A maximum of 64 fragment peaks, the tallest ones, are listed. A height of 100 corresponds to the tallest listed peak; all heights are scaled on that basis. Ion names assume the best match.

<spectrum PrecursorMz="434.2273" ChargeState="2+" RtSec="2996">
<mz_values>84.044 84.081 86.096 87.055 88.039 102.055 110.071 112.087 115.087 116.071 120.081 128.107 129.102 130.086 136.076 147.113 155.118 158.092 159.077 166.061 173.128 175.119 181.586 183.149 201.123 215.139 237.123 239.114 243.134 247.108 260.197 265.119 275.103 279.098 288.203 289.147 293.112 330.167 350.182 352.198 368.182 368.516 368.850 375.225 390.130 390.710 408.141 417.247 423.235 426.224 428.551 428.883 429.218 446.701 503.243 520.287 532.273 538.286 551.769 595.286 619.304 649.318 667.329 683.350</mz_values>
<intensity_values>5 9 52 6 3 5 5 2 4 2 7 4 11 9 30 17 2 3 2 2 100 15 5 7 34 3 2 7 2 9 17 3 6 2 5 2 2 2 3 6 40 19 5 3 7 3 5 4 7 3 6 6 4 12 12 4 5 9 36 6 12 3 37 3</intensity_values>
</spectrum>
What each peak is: 84.044: immonium E-H2O; 84.081: immonium K-NH3; 86.096: immonium L/I; 88.039: immonium D; 102.055: immonium E; 129.102: y1-H2O; 130.086: y1-NH3; 136.076: immonium Y; 147.113: y1; 173.128: a2; 201.123: b2; 215.139: internal LE-CO; 243.134: internal LE; 260.197: y2; 265.119: internal EY-CO; 275.103: internal EY-H2O; 279.098: internal YD; 293.112: internal EY; 330.167: b3; 375.225: y3; 390.130: internal EYD-H2O; 390.710: y6^2+; 408.141: internal EYD; 538.286: y4; 649.318: y5-H2O; 667.329: y5
Candidate: SLEYDIK, probability 99%
Formula: C39H62N8O14 | Precursor mass error: +1.7 ppm | Intensity explained: 57% | Protein match: Collagen alpha-1(XXVIII) chain (COL28A1, Q2UY09) | Position in protein: 86-92 | Organism: Homo sapiens | Residues the ladder does not order: none
Probably mixed in: THLAPYSDELR (3+, m/z 434.55): 175.119: y1; 239.114: b2; 288.203: y2; 352.198: b3; 417.247: y3; 423.235: b4; 520.287: b5; 532.273: y4; 619.304: y5; 683.350: b6

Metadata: The sample is from Homo sapiens. Recorded for this sample: material: sural nerve tissue, fresh frozen; extract: RIPA buffer then 8 M urea, Bullet Blender; dose: 10000 µg tissue. The peptides result from digestion with trypsin. These are HCD spectra acquired on Orbitrap Eclipse.